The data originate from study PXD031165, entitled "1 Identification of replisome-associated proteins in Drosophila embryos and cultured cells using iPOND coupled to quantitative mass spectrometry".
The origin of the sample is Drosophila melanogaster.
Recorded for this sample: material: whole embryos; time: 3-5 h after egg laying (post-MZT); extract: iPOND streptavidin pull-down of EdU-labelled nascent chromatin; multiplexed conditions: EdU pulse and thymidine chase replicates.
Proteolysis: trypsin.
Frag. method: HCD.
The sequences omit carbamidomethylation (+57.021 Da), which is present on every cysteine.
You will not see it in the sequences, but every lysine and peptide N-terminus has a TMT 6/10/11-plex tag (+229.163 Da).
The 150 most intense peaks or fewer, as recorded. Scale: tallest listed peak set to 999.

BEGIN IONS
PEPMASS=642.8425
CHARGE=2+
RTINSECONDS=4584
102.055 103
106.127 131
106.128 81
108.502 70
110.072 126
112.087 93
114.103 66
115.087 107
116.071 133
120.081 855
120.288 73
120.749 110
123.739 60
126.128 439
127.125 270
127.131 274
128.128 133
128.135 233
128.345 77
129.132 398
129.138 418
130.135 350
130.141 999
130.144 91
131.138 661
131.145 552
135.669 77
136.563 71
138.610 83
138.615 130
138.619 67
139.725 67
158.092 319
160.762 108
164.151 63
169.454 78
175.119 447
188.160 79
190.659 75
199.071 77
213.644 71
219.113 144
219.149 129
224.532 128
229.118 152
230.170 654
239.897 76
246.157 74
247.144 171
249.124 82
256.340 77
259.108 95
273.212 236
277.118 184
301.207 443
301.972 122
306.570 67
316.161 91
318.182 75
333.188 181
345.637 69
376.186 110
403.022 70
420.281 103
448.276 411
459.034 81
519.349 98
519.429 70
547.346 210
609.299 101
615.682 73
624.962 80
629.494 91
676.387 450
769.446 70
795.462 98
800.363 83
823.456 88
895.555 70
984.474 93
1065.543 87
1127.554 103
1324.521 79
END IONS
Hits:
#1 AFVEFESAR (prob. 99%)
Modifications: only the fixed ones | Molecular formula: C56[13C]4H90N13[15N]O17 | Theoretical neutral mass: 1283.6713 Da | Backbone bonds with an ion: 8 of 8 | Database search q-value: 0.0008 | Source protein: Serine/arginine-rich splicing factor x16 (x16, Q9V3V0) | Position in protein: 47-55
Peak labels: 175.119 is y1 | 246.157 is y2 | 333.188 is y3 | 609.299 is y5 | 984.474 is y8 | 301.207 is b1 | 448.276 is b2 | 547.346 is b3 | 676.387 is b4 | 823.456 is b5 | 158.092 is y1-NH3 | 316.161 is y3-NH3 | 273.212 is a1 | 420.281 is a2 | 519.349 is a3 | 795.462 is a5 | 219.149 is int. FV-CO | 229.118 is int. VE | 247.144 is int. FV | 249.124 is int. EF-CO | 259.108 is int. EF-H2O | 277.118 is int. EF | 376.186 is int. FVE | 102.055 is imm(E) | 112.087 is imm(R-NH3) | 120.081 is imm(F) | 230.170 is whole tag | 126.128 is tag reporter | 127.125 is tag reporter | 127.131 is tag reporter | 128.128 is tag reporter | 128.135 is tag reporter | 129.132 is tag reporter | 129.138 is tag reporter | 130.135 is tag reporter | 130.141 is tag reporter | 130.144 is tag reporter | 131.138 is tag reporter | 131.145 is tag reporter